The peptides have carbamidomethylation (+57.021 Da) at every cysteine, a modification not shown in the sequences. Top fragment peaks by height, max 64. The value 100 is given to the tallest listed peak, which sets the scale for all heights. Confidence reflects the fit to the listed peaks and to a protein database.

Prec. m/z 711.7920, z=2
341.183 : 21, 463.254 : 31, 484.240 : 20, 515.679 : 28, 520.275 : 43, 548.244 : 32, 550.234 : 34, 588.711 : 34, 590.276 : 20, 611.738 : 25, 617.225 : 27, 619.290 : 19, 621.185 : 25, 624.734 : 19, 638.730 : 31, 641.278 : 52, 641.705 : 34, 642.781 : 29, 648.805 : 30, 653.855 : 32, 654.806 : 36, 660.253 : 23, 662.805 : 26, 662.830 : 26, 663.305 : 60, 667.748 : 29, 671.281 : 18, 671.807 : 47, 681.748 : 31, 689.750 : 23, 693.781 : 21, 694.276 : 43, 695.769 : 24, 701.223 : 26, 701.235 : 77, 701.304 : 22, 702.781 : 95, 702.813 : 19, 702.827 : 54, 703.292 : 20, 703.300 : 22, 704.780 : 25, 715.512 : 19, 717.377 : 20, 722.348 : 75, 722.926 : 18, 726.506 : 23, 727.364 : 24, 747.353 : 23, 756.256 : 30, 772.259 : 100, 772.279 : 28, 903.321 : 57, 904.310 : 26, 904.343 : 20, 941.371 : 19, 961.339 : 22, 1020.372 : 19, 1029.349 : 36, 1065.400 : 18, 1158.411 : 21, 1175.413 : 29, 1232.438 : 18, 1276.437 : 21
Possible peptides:
- ARDY(ph)DAMGSQTK (prob. 0.99)
Mods: phosphorylation on Y4 | Formula: C54H88N17O24PS | Mass error: +3.4 ppm | Intensity explained: 34% | Measured neutral mass: 1421.569 Da | Residues whose order the peaks leave open: A1-D5, S9-Q10
Peaks accounted for:
  463.254 y4
  515.679 b9-NH3^2
  520.275 y5
  638.730 b11^2
  662.805 p-H3PO4^2
  667.748 y11-NH3^2
  701.235 b5
  702.781 p-H2O^2
  722.348 y7
  772.259 b6
  903.321 b7
  1029.349 b9-H2O
  1158.411 b10-NH3
  1175.413 b10

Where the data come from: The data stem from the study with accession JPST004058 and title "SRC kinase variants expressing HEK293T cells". The sample under study is from Homo sapiens. Experimental condition: strain: HEK293T; material: cell lysate; extract: TiO2 phosphopeptide enrichment. The enzyme used for digestion was trypsin.